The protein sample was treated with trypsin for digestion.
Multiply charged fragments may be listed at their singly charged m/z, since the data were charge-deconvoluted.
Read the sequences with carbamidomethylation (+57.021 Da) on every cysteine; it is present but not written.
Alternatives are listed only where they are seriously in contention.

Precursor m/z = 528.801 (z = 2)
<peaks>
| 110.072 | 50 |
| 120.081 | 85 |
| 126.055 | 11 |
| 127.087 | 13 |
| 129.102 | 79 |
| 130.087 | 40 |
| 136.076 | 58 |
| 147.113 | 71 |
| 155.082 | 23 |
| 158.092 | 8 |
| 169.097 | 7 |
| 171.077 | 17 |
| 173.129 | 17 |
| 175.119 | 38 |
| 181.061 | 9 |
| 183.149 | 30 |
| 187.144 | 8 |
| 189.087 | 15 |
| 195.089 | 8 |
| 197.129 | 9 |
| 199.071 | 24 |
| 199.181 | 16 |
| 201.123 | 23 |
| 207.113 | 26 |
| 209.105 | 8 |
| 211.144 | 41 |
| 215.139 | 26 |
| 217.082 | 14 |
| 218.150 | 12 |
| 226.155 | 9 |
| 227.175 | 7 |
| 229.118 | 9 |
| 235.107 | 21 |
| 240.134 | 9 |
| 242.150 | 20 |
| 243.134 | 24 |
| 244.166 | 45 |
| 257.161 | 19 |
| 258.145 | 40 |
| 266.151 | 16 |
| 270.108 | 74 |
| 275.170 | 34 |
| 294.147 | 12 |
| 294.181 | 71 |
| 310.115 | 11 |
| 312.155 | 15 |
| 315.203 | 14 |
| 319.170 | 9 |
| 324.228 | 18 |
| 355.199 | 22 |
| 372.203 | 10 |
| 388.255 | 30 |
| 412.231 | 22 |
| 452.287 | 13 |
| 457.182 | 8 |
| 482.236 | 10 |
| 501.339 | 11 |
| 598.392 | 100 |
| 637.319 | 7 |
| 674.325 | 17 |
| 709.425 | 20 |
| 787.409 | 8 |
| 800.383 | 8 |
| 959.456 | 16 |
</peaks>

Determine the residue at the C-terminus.
K, that is, lysine.

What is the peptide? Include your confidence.
ESLEPLLQK
Assignment confidence: confident

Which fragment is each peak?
{"598.392": "y5", "129.102": "y1-H2O", "147.113": "y1", "258.145": "y2-NH3", "130.087": "y1-NH3", "275.170": "y2", "388.255": "y3", "199.071": "b2-H2O", "709.425": "y6-H2O", "257.161": "y2-H2O", "324.228": "internal PLL", "189.087": "a2", "312.155": "b3-H2O", "217.082": "b2", "452.287": "internal PLLQ", "501.339": "y4"}

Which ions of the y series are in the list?
y1, y2, y3, y4 and y5.

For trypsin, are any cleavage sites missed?
Missed cleavages: none.

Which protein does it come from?
SFRICE_009650 (SFRICE_009650, A0A2H1WV81, Spodoptera frugiperda), residues 57 to 65; the same sequence is also encoded elsewhere (other genes: 2).

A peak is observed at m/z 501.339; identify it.
The signal at m/z 501.339 corresponds to y4, namely the last 4 residues (LLQK), charge 1+.